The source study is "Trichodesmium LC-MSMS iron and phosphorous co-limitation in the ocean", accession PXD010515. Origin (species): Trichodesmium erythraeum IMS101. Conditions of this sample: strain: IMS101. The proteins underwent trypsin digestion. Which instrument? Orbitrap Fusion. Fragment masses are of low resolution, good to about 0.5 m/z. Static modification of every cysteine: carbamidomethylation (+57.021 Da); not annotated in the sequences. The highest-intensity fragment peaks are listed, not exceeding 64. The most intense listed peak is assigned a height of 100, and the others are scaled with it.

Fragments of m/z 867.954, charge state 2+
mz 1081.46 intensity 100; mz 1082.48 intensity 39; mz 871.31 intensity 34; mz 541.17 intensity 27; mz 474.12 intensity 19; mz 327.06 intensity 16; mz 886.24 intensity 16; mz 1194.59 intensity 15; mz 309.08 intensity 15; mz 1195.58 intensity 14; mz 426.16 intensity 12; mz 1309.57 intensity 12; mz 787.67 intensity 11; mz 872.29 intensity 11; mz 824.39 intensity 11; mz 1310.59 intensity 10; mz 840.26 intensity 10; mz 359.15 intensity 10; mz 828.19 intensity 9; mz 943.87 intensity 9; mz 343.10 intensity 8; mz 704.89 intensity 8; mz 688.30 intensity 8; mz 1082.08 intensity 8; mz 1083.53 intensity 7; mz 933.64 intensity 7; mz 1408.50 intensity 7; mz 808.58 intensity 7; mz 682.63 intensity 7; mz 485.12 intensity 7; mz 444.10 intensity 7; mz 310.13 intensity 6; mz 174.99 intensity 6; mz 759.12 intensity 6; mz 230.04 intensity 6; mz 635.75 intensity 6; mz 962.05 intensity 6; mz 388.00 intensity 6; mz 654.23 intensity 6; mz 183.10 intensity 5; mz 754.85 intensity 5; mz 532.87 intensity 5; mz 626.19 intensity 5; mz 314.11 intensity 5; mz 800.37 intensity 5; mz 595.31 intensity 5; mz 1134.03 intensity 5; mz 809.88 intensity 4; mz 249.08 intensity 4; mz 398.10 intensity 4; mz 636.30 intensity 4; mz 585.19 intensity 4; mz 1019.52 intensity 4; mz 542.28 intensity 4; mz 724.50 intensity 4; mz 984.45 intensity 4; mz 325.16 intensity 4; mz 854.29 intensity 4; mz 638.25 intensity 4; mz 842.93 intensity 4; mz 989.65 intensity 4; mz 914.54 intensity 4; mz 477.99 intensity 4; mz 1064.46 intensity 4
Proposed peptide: PTQVDIPIPANDDAIR
Confidence: secure, 99%
Molecular formula: C75H123N21O26; Calculated monoisotopic mass: 1733.8948 Da; Matched intensity: 54%; Cleavages seen: 9 of 15; Protein match: Small ribosomal subunit protein uS2 (rpsB, Q116Q2); Position in protein: 193-208; Order not shown by the fragments: P1-Q3, P9-D12, A14-I15
Labelled peaks: 1081.46 = y10 | 871.31 = y8 | 541.17 = b5 | 474.12 = y4 | 327.06 = b3 | 1194.59 = y11 | 309.08 = b3-18 | 1195.58 = y11 isotope | 426.16 = b4 | 1309.57 = y12 | 872.29 = y8 isotope | 1310.59 = y12 isotope | 359.15 = y3 | 704.89 = y13^2 | 174.99 = y1 | 654.23 = b6 | 626.19 = a6 | 398.10 = a4 | 636.30 = b6-18 | 542.28 = b5 isotope | 984.45 = y9 | 854.29 = y8-17 | 1064.46 = y10-17